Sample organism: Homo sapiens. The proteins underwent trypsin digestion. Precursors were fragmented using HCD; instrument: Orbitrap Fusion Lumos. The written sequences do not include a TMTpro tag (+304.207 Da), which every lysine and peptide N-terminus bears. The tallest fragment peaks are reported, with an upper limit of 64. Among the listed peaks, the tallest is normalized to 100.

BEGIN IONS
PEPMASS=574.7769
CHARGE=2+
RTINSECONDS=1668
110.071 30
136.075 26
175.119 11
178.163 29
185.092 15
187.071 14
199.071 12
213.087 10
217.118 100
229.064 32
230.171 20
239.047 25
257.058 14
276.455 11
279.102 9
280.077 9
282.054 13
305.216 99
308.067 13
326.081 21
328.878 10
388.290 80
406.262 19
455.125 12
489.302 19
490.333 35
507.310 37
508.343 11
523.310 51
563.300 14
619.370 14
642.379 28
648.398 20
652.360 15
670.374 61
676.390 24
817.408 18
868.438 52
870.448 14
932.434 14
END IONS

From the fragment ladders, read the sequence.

Precursor m/z 574.7769, charge 2+, neutral mass 1147.539 Da.

Here is the b series, read from the N-terminus and starting from a proton (1.007):
b1 406.262: +405.255 = T with the terminal +304.21
b2 507.310: +101.048 = T
b3 670.374: +163.064 = Y
b4 817.408: +147.034 = M(+15.99)
b5 932.434: +115.026 = D
Between the last b ion and the whole peptide (MH+ - H2O): 198.10 = a gap, perhaps P + T

The steps fix TTYM(ox)D[gap 198.10], where a mass stands for residues that they leave open.

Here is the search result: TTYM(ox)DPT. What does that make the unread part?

PT weighs 198.100, for the gap of 198.10.
Calculated mass 1147.539 Da; observed 1147.539 Da.

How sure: confident, 98%
What each peak is: 217.12 is y2, 305.22 is cleaved tag, 670.37 is b3, 868.44 is b5-CH4SO, 507.31 is b2, 642.38 is a3, 136.08 is Y immonium, 406.26 is b1, 489.30 is b2-H2O, 817.41 is b4, 652.36 is b3-H2O, 932.43 is b5